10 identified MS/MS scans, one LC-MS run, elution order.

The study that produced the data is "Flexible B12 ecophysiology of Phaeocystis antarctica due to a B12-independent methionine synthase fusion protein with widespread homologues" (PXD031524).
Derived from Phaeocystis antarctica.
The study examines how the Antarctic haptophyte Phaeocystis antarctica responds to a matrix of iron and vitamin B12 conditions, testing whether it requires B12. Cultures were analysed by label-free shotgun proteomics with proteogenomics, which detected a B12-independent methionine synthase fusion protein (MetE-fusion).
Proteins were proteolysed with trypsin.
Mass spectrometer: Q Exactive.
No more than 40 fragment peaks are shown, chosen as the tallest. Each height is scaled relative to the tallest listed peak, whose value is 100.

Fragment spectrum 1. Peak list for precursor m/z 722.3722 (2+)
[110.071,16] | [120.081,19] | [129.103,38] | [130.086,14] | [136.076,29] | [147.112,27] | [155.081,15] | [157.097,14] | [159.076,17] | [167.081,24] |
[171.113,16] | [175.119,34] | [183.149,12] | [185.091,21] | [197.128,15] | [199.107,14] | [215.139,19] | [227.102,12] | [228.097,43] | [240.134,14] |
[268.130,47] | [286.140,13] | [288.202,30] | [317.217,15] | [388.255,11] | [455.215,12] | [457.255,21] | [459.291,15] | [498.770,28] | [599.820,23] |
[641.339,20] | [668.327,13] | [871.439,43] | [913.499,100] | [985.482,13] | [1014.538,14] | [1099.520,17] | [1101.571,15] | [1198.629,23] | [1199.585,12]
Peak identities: 147.112 is y1, 317.217 is y3, 388.255 is y4, 459.291 is y5, 913.499 is y9, 457.255 is y9^2, 1014.538 is y10, 1101.571 is y11, 1198.629 is y12, 599.820 is y12^2, 129.103 is y1-18, 130.086 is y1-17, 498.770 is y10-18^2, 641.339 is y13-18^2, 228.097 is b3-18, 157.097 is internal PS-28, 167.081 is internal PS-18, 171.113 is internal VA, 185.091 is internal PS, 199.107 is internal TP, 227.102 is internal PE, 268.130 is internal STP-18, 286.140 is internal STP, 455.215 is internal PEEV
Top candidate: GSTPSTPEEVAAAVK (high)

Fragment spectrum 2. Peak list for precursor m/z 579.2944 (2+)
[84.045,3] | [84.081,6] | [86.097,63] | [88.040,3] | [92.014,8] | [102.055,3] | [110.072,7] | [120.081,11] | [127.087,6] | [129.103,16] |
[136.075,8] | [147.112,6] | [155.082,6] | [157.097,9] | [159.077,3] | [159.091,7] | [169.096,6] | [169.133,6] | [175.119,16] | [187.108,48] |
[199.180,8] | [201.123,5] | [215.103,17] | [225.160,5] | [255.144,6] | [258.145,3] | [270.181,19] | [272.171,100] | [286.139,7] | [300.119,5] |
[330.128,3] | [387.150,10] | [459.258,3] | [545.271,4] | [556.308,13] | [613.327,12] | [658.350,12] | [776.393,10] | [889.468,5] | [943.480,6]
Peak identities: 175.119 is y1, 272.171 is y2, 545.271 is y5, 658.350 is y6, 943.480 is y9, 215.103 is b2, 330.128 is b3, 387.150 is b4, 613.327 is b6, 255.144 is y2-17, 88.040 is a1, 187.108 is a2, 159.077 is internal SA, 201.123 is internal LS, 286.139 is internal DGI, 86.097 is imm L/I
Top candidate: DVDGILSADPR (high)

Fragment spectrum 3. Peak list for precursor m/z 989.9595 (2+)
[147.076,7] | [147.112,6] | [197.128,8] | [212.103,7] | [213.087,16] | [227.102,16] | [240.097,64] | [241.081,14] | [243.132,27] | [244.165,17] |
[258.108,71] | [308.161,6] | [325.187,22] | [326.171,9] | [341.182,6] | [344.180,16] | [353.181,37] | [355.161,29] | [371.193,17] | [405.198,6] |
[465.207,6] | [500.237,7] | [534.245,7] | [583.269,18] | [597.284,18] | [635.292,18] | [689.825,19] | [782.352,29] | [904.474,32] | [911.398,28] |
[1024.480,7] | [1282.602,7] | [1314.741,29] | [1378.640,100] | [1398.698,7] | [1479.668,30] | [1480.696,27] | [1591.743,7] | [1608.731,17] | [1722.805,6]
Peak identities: 147.112 is y1, 405.198 is y3, 534.245 is y4, 635.292 is y5, 782.352 is y6, 911.398 is y7, 1024.480 is y8, 1378.640 is y11, 689.825 is y11^2, 1479.668 is y12, 1608.731 is y13, 258.108 is b2, 371.193 is b3, 500.237 is b4, 240.097 is b2-18, 241.081 is b2-17, 353.181 is b3-18, 583.269 is b5-18, 227.102 is internal PE, 243.132 is internal IE, 326.171 is internal IET-18, 344.180 is internal IET, 355.161 is internal PEQ, 597.284 is internal PEQIE
Top candidate: EQIETPEQIEFTEEEK (high)

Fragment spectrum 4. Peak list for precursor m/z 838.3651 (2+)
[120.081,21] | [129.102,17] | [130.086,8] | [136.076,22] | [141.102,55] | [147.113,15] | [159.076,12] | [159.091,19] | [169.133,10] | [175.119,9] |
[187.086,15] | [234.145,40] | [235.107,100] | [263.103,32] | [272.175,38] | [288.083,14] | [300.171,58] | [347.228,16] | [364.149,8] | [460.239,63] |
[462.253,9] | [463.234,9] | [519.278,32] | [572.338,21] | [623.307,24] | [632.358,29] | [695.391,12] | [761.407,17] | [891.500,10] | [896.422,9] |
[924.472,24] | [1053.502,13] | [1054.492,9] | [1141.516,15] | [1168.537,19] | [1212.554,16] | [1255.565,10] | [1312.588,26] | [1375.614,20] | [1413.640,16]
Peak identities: 147.113 is y1, 234.145 is y2, 347.228 is y3, 462.253 is y4, 519.278 is y5, 632.358 is y6, 761.407 is y7, 924.472 is y8, 1053.502 is y9, 1168.537 is y10, 1255.565 is y11, 1312.588 is y12, 1413.640 is y13, 263.103 is b2, 364.149 is b3, 129.102 is y1-18, 130.086 is y1-17, 235.107 is a2, 159.076 is internal TG, 120.081 is imm F, 136.076 is imm Y
Top candidate: DFTGSDEYELGDLSK (fairly high)

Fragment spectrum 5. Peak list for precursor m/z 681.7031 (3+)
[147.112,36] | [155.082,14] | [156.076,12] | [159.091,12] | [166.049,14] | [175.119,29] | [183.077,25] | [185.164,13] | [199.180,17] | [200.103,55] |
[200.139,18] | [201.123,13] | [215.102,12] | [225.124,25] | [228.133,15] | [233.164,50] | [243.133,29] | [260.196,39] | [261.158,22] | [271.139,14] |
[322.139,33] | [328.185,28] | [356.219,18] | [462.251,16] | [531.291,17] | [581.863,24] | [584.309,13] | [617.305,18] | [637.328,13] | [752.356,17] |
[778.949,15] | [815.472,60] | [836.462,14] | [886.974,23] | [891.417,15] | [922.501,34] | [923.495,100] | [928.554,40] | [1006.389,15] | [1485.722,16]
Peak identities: 147.112 is y1, 260.196 is y2, 778.949 is y15^2, 836.462 is y16^2, 886.974 is y17^2, 922.501 is y18^2, 200.103 is b2, 271.139 is b3, 183.077 is b2-17
Top candidate: AQATDSGMAIRPLTAAEVLK (fairly high)

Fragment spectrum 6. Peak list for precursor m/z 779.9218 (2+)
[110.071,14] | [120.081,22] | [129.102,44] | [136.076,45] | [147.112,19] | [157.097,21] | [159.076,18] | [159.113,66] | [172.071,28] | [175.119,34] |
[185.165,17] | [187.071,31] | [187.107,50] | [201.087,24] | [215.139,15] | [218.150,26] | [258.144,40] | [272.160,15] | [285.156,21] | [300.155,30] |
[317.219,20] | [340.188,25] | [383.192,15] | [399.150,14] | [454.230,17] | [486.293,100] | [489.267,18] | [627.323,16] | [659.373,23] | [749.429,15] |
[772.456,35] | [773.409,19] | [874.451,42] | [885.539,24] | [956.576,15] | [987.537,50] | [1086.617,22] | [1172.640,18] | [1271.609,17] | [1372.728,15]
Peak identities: 147.112 is y1, 218.150 is y2, 317.219 is y3, 659.373 is y6, 772.456 is y7, 885.539 is y8, 956.576 is y9, 1172.640 is y11, 1372.728 is y13, 187.107 is b2, 258.144 is b3, 129.102 is y1-18, 159.113 is a2, 300.155 is internal VAE
Top candidate: SVAETDAILDQVVAK (high)

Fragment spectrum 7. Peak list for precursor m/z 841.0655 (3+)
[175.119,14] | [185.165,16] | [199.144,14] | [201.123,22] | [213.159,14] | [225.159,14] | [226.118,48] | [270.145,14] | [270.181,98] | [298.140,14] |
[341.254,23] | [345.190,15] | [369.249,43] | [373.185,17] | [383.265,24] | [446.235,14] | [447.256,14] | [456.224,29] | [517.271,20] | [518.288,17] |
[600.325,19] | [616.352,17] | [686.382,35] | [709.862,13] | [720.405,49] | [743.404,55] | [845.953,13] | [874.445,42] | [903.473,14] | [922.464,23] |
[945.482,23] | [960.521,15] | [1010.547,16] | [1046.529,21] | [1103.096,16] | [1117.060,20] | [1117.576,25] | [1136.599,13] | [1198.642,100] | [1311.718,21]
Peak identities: 447.256 is y5, 518.288 is y6, 686.382 is y8, 743.404 is y9, 874.445 is y10, 945.482 is y11, 1046.529 is y12, 709.862 is y16^2, 201.123 is y2-17, 922.464 is y20-18^2, 226.118 is internal PGA, 373.185 is internal PGAF
Top candidate: LEEQC(+57.02)SWAVPGAFTAMGPAAGTAAK (fairly high)

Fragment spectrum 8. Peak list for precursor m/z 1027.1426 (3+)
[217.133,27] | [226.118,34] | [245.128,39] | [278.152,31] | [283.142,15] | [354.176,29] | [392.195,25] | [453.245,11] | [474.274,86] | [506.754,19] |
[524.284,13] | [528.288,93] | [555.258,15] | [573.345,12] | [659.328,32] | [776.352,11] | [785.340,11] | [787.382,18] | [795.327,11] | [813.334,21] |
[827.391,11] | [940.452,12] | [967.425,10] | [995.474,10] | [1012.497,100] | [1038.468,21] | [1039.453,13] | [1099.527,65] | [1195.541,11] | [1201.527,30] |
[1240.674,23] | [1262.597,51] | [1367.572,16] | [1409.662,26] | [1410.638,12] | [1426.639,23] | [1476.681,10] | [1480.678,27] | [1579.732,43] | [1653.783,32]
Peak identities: 528.288 is y4, 659.328 is y5, 787.382 is y6, 1012.497 is y8, 506.754 is y8^2, 1099.527 is y9, 1262.597 is y10, 1409.662 is y11, 1653.783 is y13, 827.391 is y13^2, 967.425 is b11, 1038.468 is b12, 1201.527 is b13, 1426.639 is b16, 995.474 is y8-17, 217.133 is internal PF-28, 226.118 is internal PQ, 245.128 is internal PF, 283.142 is internal PGQ, 354.176 is internal PQQ, 392.195 is internal PFF, 453.245 is internal PGQAV, 524.284 is internal PGQAVA, 555.258 is internal PFFY
Top candidate: GPDGGMPGQAVAYPGAPFFYSPQQMPQQR (fairly high)

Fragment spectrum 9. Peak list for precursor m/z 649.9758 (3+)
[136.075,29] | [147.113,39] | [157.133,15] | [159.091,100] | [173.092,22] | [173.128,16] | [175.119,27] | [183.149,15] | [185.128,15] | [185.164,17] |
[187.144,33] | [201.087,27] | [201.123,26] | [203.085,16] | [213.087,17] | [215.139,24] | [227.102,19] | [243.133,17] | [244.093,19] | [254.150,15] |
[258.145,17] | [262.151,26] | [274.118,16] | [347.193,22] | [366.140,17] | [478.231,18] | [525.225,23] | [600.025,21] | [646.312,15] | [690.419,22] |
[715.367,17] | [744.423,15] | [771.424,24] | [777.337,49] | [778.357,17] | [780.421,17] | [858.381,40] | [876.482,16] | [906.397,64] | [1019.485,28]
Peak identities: 147.113 is y1, 347.193 is y3, 478.231 is y4, 906.397 is y8, 1019.485 is y9, 201.087 is b2, 258.145 is y2-18, 525.225 is b6-18, 173.092 is a2, 244.093 is internal DGA, 159.091 is imm W
Top candidate: EAVDGALSWLEGNQMAEK (fairly high)

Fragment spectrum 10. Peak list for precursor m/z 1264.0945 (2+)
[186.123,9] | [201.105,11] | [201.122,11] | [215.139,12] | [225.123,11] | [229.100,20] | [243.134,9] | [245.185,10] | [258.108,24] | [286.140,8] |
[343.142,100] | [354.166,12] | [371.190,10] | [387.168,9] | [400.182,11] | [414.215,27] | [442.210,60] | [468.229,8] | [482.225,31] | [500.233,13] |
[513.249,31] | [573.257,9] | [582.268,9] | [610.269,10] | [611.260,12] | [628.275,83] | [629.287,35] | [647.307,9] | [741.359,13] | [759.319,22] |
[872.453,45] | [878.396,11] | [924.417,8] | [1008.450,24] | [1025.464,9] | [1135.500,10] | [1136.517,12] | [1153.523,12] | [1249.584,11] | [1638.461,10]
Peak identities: 245.185 is y2, 872.453 is y8, 243.134 is b2, 500.233 is b4, 647.307 is b5, 924.417 is b7, 1025.464 is b8, 1153.523 is b9, 225.123 is b2-18, 354.166 is b3-18, 482.225 is b4-18, 629.287 is b5-18, 1008.450 is b8-17, 1135.500 is b9-18, 1249.584 is b10-17, 215.139 is a2, 286.140 is internal VAD, 343.142 is internal PMN, 400.182 is internal NVAD, 442.210 is internal PMNV, 513.249 is internal PMNVA, 628.275 is internal PMNVAD
Top candidate: EIEQFYNTQIEEMPMNVADLI (fairly high)